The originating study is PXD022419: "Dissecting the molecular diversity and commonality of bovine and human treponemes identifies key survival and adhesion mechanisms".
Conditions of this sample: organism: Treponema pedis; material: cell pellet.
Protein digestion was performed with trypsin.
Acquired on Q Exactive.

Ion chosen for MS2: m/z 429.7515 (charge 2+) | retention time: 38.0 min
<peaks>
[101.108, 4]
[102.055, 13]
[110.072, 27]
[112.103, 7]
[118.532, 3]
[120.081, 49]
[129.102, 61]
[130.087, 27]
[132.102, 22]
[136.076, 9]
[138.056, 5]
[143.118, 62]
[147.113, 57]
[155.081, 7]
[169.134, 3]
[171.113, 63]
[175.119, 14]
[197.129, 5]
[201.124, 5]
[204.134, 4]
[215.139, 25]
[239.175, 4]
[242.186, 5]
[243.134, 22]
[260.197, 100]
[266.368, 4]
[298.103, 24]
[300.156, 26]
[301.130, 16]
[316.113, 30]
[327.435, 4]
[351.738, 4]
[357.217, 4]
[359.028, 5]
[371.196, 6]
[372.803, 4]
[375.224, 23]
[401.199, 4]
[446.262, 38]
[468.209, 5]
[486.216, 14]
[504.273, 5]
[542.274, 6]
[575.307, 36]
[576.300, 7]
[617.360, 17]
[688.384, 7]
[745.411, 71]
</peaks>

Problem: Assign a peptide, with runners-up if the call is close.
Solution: LGLEADLK - confident

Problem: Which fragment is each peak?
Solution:
- 260.197: y2
- 745.411: y7
- 171.113: b2
- 143.118: a2
- 129.102: y1-H2O
- 147.113: y1
- 446.262: y4
- 575.307: y5
- 316.113: int EAD
- 130.087: y1-NH3
- 300.156: int GLE
- 215.139: int LE-CO
- 298.103: int EAD-H2O
- 375.224: y3
- 243.134: int LE
- 102.055: E immonium
- 688.384: y6
- 371.196: int GLEA
- 242.186: y2-H2O
- 101.108: K immonium
- 357.217: y3-H2O

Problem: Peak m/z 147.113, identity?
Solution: mz=147.113; ion=y1; description=the last residue (K), charge 1+

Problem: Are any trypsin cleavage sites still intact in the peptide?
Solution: The peptide contains none.

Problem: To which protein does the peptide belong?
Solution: Major outer sheath protein (TPE_2758, S5ZXI9, Treponema pedis), residues 81 to 88.